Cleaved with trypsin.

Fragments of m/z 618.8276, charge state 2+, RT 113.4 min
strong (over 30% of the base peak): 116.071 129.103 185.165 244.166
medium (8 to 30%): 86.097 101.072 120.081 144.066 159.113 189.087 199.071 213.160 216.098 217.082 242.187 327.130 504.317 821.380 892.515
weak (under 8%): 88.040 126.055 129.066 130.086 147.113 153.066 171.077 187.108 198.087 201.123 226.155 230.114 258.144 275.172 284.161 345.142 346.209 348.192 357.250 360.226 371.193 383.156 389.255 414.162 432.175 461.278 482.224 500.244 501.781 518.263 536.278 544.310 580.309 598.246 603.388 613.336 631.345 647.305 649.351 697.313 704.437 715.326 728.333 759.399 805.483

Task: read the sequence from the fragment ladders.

The 2+ precursor ion, m/z 618.8276, has neutral mass 1235.641 Da.

With water plus a proton (19.018) as the starting point, the y ladder from the C-terminus reads:
y1 116.071: +97.053 = P
y2 244.166: +128.095 = K
y3 357.250: +113.084 = L/I
y4 504.317: +147.067 = F
y5 603.388: +99.071 = V
y6 704.437: +101.049 = T
y7 805.483: +101.046 = T
y8 892.515: +87.032 = S
Going from the last y ion to the whole peptide (MH+): 344.13 = an unresolved gap

b fragments, read from the N-terminus, starting with one proton (1.007):
b2 217.082: +216.075 = tentatively D + T, or E + S, order unknown
b3 345.142: +128.060 = Q
b4 432.175: +87.033 = S

Partial sequence: [216.075]QSTTVFLKP. I and L are not distinguished.

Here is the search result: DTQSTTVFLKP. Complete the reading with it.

216.075: DT, 216.075 by calculation
Peptide mass: 1235.640 Da (calculated).

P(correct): 99%
Fragment ions:
ion	m/z
y_1	116.071
y_2	244.166
b_2-H2O	199.071
immonium L/I	86.097
a_2	189.087
immonium Q	101.072
int LK	242.187
y_8	892.515
b_2	217.082
b_3-H2O	327.130
y_4	504.317
int QS	216.098
immonium F	120.081
int FLK	389.255
int TVF	348.192
y_7	805.483
y_6	704.437
b_7-H2O	715.326
b_4	432.175
b_3	345.142
y_5	603.388
y_9-H2O++	501.781
int TVFL	461.278
y_3	357.250
a_1	88.040
int VFL	360.226
y_2-H2O	226.155
int TV	201.123
int QS-H2O	198.087
b_4-H2O	414.162
int TQ	230.114